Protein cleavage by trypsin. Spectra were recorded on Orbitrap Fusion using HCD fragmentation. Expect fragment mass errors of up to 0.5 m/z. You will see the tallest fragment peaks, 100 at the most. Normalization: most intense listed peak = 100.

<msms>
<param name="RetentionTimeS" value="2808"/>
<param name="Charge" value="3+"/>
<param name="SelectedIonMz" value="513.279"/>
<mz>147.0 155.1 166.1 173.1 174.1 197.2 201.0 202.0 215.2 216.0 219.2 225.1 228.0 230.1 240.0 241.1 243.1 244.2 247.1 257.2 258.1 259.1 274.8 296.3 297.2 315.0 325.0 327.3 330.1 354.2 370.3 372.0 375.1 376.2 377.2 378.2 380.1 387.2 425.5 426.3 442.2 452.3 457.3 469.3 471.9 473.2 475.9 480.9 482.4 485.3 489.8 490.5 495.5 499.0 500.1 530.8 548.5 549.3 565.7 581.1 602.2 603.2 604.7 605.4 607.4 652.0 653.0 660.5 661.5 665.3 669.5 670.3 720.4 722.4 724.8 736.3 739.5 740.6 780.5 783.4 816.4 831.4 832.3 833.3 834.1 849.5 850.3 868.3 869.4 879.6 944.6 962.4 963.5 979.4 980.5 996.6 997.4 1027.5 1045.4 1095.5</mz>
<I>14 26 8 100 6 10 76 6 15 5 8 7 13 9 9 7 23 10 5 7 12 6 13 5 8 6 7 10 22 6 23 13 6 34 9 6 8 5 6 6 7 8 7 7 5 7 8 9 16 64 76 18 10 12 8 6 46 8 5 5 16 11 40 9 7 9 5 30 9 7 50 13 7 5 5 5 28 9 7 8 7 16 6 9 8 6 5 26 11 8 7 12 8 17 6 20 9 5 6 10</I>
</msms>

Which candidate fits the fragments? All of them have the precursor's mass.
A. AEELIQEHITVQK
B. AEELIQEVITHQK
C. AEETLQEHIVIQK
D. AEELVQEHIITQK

The answer is AEELVQEHIITQK, option D. Matched b and y fragment ions: 9 for A, 9 for B, 8 for C and 17 for D.

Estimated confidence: 99%
Matched peaks: 147.0 (y1); 173.1 (a2); 201.0 (b2); 257.2 (y2-H2O); 258.1 (y2-NH3); 330.1 (b3); 370.3 (y6++); 376.2 (y3); 377.2 (y3 13C); 489.8 (y12+++); 499.0 (y8++); 548.5 (y9++); 602.2 (y5); 604.7 (y10++); 669.5 (y11++); 739.5 (y6); 740.6 (y6 13C); 868.3 (y7); 869.4 (y7 13C); 996.6 (y8); 997.4 (y8 13C); 1095.5 (y9)